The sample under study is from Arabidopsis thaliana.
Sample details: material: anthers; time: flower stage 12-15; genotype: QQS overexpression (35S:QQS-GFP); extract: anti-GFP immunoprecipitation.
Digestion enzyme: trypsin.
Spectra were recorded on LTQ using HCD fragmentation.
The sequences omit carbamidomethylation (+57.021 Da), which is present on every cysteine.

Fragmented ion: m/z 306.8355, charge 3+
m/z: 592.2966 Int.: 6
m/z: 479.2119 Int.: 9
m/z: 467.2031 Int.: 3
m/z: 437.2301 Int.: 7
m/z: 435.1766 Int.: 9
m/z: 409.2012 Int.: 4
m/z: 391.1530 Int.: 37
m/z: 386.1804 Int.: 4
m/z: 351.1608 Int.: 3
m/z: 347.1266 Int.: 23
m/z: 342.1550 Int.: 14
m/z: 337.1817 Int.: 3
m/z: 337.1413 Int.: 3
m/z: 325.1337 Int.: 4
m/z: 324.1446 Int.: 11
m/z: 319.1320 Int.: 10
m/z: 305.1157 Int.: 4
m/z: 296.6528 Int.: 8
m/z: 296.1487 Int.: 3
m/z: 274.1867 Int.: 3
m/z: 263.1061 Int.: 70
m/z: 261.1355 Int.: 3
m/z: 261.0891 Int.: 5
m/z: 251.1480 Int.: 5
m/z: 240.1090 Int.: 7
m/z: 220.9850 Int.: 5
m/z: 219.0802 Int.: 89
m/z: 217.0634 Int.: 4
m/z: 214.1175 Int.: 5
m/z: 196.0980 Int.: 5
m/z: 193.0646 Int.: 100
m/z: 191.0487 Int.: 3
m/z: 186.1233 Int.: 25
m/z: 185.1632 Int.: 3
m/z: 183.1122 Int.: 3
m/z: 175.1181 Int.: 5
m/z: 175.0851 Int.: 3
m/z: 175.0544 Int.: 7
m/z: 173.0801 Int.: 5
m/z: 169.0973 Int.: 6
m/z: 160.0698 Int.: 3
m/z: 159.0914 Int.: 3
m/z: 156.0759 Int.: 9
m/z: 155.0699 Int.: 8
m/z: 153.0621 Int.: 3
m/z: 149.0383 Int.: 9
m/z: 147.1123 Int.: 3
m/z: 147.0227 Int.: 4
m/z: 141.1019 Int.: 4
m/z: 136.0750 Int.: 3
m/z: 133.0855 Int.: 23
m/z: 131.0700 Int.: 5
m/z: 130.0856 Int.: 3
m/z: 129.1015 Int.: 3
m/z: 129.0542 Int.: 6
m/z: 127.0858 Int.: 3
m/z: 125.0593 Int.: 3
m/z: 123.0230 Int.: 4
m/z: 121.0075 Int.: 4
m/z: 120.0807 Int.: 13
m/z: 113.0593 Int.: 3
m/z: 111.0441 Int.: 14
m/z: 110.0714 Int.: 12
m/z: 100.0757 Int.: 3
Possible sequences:
1. LNVLHWH | low, 50%
Matched peaks: {"110.0714": "immonium H", "156.0759": "y1", "159.0914": "immonium W", "240.1090": "y3 2+", "296.6528": "y4 2+", "324.1446": "y2-H2O", "342.1550": "y2", "479.2119": "y3", "592.2966": "y4"}